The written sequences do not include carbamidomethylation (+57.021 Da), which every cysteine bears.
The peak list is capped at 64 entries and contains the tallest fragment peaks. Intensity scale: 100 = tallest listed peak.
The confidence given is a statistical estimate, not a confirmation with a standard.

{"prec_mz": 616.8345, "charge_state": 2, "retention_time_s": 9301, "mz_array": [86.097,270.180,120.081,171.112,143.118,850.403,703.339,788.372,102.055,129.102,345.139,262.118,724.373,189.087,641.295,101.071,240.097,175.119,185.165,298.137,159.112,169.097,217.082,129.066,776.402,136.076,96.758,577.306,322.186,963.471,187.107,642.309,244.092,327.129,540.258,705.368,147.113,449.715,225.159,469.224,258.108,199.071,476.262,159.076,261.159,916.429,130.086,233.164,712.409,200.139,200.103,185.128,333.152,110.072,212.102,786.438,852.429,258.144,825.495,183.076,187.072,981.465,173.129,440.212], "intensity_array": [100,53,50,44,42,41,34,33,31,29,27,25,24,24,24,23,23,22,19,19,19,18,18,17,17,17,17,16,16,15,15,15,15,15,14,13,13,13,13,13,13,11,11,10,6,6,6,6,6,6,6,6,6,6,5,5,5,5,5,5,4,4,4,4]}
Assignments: imm L/I 86.097; imm Q 101.071; imm E 102.055; imm F 120.081; y1-H2O 129.102; y1-NH3 130.086; a2 143.118; y1 147.113; b2 171.112; y2-NH3 258.144; b3 270.180; y6 703.339; y7 850.403
Leading candidate: GIVLFGNEQQK
P(correct): 99%
Chemical formula: C55H89N15O17; Precursor mass error: -1.3 ppm; Residues the ladder does not order: G1-I2, G6-Q10
Likely also present: VSEQFTAM[Oxidation]FR, 2+, precursor 616.29. Ions: y1 175.119; b2 187.107; y2 322.186; y3 469.224; y4 540.258; y6 788.372; y7 916.429

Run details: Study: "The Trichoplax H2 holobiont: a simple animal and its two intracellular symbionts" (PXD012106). Sample origin: Trichoplax sp. H2. The sample: material: whole animals. Peptides were produced with trypsin as the protease. Instrument used: Q Exactive. Fragmentation used: HCD.